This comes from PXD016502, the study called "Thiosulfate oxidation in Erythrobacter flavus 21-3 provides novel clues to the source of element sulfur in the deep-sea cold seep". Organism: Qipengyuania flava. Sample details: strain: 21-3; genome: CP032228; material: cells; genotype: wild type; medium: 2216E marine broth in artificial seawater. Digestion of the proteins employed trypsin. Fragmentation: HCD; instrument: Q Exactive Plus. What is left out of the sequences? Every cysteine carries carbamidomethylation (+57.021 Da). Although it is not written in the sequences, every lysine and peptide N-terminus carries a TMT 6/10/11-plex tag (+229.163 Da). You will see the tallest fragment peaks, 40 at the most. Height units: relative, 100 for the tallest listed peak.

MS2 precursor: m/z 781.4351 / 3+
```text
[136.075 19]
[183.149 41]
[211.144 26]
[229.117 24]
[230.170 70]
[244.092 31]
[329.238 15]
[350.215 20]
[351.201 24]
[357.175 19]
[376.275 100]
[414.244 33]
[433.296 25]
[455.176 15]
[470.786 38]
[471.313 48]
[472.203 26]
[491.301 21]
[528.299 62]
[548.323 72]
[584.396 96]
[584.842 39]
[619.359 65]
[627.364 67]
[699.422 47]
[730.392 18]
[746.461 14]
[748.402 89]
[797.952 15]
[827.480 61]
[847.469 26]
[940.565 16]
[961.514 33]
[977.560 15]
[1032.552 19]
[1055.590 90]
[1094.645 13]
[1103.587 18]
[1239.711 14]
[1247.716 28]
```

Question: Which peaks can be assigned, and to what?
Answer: 376.28 y1 +K; 491.30 y2 +D; 548.32 y3 +G; 619.36 y4 +A; 748.40 y5 +E; 847.47 y6 +V; 961.51 y7 +N; 1032.55 y8 +A; 1103.59 y9 +A; 329.24 b1 +V; 471.31 b3 +AA; 584.40 b4 +I; 699.42 b5 +D; 827.48 b6 +Q; 940.57 b7 +L; 1055.59 b8 +D; 1239.71 b10 +LA; 730.39 y5-H2O; 229.12 ID internal; 244.09 DQ internal; 357.18 IDQ internal; 472.20 DQLD internal; 230.17 whole tag

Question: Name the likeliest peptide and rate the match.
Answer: VAAIDQLDLAAANVEAGDK
Assignment confidence: almost certain, 99%
Alternative assignments: n/a